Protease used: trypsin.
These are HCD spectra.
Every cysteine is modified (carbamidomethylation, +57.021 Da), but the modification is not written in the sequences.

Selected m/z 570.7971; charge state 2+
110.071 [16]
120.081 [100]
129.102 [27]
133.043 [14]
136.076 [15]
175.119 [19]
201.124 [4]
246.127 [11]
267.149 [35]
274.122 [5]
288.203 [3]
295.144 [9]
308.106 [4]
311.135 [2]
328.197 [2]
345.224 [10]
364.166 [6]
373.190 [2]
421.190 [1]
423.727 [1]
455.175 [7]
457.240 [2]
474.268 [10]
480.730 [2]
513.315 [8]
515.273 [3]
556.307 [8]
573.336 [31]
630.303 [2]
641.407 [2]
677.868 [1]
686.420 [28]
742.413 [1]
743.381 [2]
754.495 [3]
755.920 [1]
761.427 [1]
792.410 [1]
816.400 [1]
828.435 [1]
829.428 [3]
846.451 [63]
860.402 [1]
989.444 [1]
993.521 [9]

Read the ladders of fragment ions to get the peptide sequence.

Converting the precursor at m/z 570.7971 (2+) to neutral mass gives 1139.580 Da.

Beginning at water plus a proton (19.018), read the y ions from the C-terminus:
y1 175.119: +156.101 = R
y2 288.203: +113.084 = L/I
y3 345.224: +57.021 = G
y4 474.268: +129.044 = E
y5 573.336: +99.068 = V
y6 686.420: +113.084 = L/I
y7 846.451: +160.031 = C(+57.02)
y8 993.521: +147.070 = F
The gap from the last y ion to the whole peptide (MH+) is 147.07, which corresponds to F

In the b series, reading runs from the N-terminus and begins at a proton (1.007):
b2 295.144: +294.137 = possibly F + F
b3 455.175: +160.031 = C(+57.02)

Assigned peptide FFCIVEGLR, theoretical mass 1139.580 Da. These steps cannot tell L from I.

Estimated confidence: 99%
Matched peaks: 120.081: immonium F | 133.043: immonium C(cam) | 175.119: y1 | 246.127: internal-CI-CO | 267.149: a2 | 274.122: internal-CI | 288.203: y2 | 295.144: b2 | 308.106: internal-FC | 328.197: y3-NH3 | 345.224: y3 | 373.190: internal-CIV | 421.190: internal-FCI | 423.727: y7(2+) | 455.175: b3 | 457.240: y4-NH3 | 474.268: y4 | 556.307: y5-NH3 | 573.336: y5 | 686.420: y6 | 828.435: y7-H2O | 829.428: y7-NH3 | 846.451: y7 | 993.521: y8